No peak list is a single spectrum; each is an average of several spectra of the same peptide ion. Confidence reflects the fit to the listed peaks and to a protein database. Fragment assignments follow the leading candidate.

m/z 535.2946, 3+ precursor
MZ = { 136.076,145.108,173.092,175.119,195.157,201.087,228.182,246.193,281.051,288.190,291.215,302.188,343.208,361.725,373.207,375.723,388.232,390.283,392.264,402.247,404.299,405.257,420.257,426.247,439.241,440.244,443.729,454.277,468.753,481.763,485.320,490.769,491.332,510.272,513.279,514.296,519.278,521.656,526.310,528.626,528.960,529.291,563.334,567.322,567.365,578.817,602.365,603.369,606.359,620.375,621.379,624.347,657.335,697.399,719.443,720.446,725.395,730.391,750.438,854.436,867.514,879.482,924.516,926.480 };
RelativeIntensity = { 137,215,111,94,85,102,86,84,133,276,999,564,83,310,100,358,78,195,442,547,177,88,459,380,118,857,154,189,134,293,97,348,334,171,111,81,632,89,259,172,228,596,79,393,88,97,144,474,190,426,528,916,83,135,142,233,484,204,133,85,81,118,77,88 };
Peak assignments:
mz,ion
291.215,y1 +K[iTRAQ4plex]
420.257,y2 +E
567.322,y3 +F
624.347,y4 +G
725.395,y5 +T
854.436,y6 +E
603.369,b3 +[iTRAQ4plex]-K[iTRAQ4plex]GE
302.188,b3++
750.438,b4 +F
375.723,b4++
879.482,b5 +E
440.244,b5++
490.769,b6++ +T
519.278,b7++ +G
657.335,b9++ +FE
402.247,y2-H2O
481.763,b6-H2O++
510.272,b7-H2O++
529.291,p-H2O+++
145.108,whole tag
ID: [iTRAQ4plex]-K[iTRAQ4plex]GEFETGFEK[iTRAQ4plex] (prob. 0.99)
Modifications: an iTRAQ 4-plex tag on the N-terminus, an iTRAQ 4-plex tag on K1 and an iTRAQ 4-plex tag on K10
Calculated mass: 1602.8619 Da
Matched intensity: 54%

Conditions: The sample was obtained from Plasmodium falciparum. Fragmented using HCD.